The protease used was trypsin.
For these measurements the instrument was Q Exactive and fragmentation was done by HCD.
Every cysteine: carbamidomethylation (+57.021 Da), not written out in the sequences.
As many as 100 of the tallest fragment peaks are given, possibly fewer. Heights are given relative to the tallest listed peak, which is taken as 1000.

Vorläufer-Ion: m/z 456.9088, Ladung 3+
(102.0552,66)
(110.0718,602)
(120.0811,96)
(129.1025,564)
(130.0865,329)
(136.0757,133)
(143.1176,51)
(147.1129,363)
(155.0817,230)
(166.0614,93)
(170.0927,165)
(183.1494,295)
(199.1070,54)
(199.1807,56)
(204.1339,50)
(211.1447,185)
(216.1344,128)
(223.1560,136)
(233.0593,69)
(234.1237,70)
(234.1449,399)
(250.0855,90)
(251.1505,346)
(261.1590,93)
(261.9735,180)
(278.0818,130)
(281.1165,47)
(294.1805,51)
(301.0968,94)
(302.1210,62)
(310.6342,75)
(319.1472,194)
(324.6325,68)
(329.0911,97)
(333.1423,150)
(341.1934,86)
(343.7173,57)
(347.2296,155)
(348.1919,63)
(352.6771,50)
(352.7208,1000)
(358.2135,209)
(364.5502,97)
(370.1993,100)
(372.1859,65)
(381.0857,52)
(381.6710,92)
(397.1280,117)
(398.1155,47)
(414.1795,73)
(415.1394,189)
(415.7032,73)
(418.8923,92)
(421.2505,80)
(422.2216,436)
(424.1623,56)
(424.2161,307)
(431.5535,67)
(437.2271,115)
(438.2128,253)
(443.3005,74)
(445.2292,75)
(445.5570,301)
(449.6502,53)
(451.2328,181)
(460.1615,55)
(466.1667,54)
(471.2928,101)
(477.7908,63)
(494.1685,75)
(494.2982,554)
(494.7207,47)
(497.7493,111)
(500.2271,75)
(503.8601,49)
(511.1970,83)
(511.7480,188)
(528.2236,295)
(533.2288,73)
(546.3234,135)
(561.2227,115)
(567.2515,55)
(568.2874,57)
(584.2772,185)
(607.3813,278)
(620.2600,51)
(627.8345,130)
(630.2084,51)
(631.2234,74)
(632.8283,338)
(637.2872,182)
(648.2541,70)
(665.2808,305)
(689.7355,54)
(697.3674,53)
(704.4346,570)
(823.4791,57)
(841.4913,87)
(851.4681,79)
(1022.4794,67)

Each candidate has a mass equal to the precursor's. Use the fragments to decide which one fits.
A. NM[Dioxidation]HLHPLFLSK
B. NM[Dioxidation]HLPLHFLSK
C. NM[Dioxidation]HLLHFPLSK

A - NM[Dioxidation]HLHPLFLSK. b and y ion matches: 22 for A, 16 for B and 14 for C.

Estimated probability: 0.90
Peak labels: 110.0718 -> imm. H; 120.0811 -> imm. F; 129.1025 -> y1-H2O; 130.0865 -> y1-NH3; 147.1129 -> y1; 183.1494 -> int. PL-CO; 211.1447 -> int. PL; 216.1344 -> y2-H2O; 223.1560 -> int. HL-CO; 234.1449 -> y2; 250.0855 -> a2; 251.1505 -> int. HL; 261.1590 -> int. LF; 278.0818 -> b2; 301.0968 -> int. M[Dioxidation]H; 324.6325 -> b5-NH3++; 333.1423 -> b5++; 343.7173 -> y6-H2O++; 347.2296 -> y3; 348.1919 -> int. FLS; 352.7208 -> y6++; 358.2135 -> int. PLF; 364.5502 -> y9+++; 381.6710 -> b6++; 397.1280 -> b3-H2O; 398.1155 -> b3-NH3; 414.1795 -> int. M[Dioxidation]HL; 415.1394 -> b3; 418.8923 -> y10+++; 421.2505 -> y7++; 438.2128 -> b7++; 451.2328 -> prec-NH3+++; 471.2928 -> int. PLFL; 477.7908 -> y8++; 494.2982 -> y4; 500.2271 -> a4; 511.1970 -> b4-NH3; 511.7480 -> b8++; 528.2236 -> b4; 546.3234 -> y9++; 568.2874 -> b9++; 607.3813 -> y5; 627.8345 -> y10++; 637.2872 -> a5; 648.2541 -> b5-NH3; 665.2808 -> b5; 704.4346 -> y6; 823.4791 -> y7-H2O; 841.4913 -> y7; 1022.4794 -> b8